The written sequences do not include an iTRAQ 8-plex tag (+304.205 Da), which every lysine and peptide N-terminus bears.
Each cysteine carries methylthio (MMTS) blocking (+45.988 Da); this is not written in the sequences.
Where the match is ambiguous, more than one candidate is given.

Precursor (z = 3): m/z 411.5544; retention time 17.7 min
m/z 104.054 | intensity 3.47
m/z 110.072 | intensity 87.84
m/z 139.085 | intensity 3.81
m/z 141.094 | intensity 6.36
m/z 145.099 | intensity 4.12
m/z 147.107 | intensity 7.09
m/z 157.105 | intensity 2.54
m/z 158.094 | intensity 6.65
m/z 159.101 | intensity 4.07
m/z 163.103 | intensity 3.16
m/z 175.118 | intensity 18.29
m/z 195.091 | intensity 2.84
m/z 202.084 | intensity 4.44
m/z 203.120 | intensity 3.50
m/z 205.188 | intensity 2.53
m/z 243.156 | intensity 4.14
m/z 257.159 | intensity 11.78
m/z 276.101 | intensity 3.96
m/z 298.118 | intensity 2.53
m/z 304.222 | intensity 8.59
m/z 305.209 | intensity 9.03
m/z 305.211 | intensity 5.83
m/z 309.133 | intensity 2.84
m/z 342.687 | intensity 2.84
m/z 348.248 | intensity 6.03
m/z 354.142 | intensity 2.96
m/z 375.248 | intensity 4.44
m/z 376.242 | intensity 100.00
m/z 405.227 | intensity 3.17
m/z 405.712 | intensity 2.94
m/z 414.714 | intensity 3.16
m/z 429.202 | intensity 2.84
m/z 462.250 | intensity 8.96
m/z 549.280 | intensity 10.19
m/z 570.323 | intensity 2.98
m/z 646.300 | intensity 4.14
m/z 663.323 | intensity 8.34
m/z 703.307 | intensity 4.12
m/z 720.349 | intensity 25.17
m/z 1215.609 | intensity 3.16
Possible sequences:
#1 AHGNSGMVR - very high
Modified residues: only the fixed ones; Precursor mass error: +1.2 ppm; Share of listed intensity explained: 80%; Bonds covered: 7 of 8; Protein match: Large ribosomal subunit protein eL33 (RPL35A, P18077); Position in protein: 77-85; Protein's organism: Homo sapiens; Neutral mass: 1231.641 Da; Order not shown by the fragments: M7-V8
Peak labels: 104.054 immonium M, 110.072 immonium H, 158.094 y(1)-NH3, 175.118 y(1), 202.084 internal NS, 203.120 y(3)++, 257.159 b(2)++, 276.101 internal SGM, 305.211 whole tag, 342.687 b(4)++, 376.242 b(1), 405.227 y(3), 405.712 b(6)-H2O++, 414.714 b(6)++, 429.202 y(8)++, 462.250 y(4), 549.280 y(5), 570.323 b(3), 646.300 y(6)-NH3, 663.323 y(6), 703.307 y(7)-NH3, 720.349 y(7)

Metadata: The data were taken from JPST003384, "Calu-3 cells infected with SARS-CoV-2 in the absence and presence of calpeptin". Sample species: Homo sapiens. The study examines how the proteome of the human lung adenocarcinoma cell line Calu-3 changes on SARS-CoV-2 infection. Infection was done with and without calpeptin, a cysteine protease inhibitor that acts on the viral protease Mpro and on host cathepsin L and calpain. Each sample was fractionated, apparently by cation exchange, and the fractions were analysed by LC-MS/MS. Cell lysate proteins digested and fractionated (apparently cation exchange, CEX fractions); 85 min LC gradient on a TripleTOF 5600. The enzyme used for digestion was trypsin. The spectra were recorded on TripleTOF 5600.